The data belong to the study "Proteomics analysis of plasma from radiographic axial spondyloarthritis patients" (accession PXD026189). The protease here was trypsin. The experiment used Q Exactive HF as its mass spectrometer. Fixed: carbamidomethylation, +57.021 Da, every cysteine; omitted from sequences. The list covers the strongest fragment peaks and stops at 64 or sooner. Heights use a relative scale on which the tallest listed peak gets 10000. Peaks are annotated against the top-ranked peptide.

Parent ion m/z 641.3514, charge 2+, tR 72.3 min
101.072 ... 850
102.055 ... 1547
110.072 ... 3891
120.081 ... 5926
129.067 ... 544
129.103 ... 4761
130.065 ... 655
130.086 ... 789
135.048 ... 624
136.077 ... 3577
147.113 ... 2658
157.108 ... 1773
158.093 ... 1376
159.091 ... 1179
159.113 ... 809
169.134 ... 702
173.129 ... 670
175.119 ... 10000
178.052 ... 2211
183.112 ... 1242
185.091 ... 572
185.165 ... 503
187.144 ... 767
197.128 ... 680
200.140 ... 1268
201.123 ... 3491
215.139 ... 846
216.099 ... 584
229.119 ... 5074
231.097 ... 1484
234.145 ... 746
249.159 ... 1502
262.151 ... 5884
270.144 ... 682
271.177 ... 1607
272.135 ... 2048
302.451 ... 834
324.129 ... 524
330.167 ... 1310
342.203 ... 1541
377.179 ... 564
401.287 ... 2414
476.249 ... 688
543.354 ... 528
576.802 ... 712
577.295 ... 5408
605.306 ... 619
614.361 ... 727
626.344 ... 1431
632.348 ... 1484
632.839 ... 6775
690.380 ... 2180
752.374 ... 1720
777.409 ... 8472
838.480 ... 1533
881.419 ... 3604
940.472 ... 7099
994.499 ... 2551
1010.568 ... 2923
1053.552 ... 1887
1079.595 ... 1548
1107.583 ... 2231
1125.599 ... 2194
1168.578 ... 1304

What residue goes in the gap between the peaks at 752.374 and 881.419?
The step is 129.045; glutamine (Q) with deamidation has residue mass 129.043 and matches it.

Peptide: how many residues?
Number of residues: 10.

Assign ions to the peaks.
y1 +R: 175.119
y3 +LL: 401.287
y8: 1010.568
y9 +D: 1125.599
b2 +RD: 272.135
b5 +GYL: 605.306
b6 +F: 752.374
b7 +Q[Deamidated]: 881.419
b8 +L: 994.499
b9 +L: 1107.583
y1-H2O: 157.108
y1-NH3: 158.093
y2-NH3: 271.177
a9: 1079.595
precursor-H2O(2+): 632.348
precursor-NH3(2+): 632.839
imm F: 120.081
imm Y: 136.077

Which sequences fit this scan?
{"RDGYLFQ[Deamidated]LLR": "high"}

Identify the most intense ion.
The m/z 175.119 peak is y1, meaning the last residue (R), charge 1+.

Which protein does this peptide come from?
Histidine-rich glycoprotein (HRG, P04196), residues 43 to 52.